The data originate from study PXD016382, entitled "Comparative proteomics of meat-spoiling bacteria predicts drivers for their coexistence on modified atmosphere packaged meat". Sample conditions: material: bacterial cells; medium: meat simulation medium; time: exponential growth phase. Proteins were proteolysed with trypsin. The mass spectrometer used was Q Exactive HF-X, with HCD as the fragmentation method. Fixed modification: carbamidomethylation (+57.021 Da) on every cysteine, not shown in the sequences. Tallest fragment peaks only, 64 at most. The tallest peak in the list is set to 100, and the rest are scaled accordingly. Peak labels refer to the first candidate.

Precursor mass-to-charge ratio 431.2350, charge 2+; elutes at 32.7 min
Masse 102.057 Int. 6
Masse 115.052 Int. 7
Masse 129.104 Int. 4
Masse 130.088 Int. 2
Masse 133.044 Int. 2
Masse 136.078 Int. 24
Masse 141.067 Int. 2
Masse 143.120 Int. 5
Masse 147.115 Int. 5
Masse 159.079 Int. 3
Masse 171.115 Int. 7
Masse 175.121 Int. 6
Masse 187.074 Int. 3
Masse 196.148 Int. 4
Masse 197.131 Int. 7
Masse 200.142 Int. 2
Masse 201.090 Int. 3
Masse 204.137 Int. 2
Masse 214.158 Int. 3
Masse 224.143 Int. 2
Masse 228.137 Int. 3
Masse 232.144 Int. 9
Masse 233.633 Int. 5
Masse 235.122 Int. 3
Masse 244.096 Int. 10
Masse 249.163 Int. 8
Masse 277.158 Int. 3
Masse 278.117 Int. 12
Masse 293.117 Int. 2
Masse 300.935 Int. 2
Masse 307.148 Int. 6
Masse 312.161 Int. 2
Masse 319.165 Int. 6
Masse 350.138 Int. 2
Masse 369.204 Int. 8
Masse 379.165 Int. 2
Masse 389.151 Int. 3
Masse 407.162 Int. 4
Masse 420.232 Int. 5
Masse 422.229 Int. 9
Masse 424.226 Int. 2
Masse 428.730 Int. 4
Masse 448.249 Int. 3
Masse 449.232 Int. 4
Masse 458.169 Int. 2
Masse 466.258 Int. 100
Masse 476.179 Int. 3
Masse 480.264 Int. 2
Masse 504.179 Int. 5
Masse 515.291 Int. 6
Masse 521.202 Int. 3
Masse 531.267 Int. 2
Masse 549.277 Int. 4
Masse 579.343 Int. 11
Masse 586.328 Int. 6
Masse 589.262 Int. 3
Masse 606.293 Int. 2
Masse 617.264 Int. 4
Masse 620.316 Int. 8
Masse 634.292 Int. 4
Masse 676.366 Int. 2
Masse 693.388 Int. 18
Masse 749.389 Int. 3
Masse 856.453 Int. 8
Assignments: E immonium (102.057); y1-H2O (129.104); y1-NH3 (130.088); C(cam) immonium (133.044); y1 (147.115); a2 (214.158); b2-H2O (224.143); y2 (307.148); y3 (420.232); parent-H2O 2+ (422.229); b4-H2O (424.226); y4-H2O (531.267); y4 (549.277); y5 (620.316)
Suggested sequence: QLAELCK
Confidence: strong, 90%
PTMs: only the fixed ones | Formula: C36H64N10O12S | Error: +14.9 ppm | Bond coverage: 5 of 6 | Source protein: cysteine-S-conjugate beta-lyase (RAK27_00025, A0AAW9JKG3) | Location: 186-192 | Species: Carnobacterium maltaromaticum | Neutral mass: 860.455 Da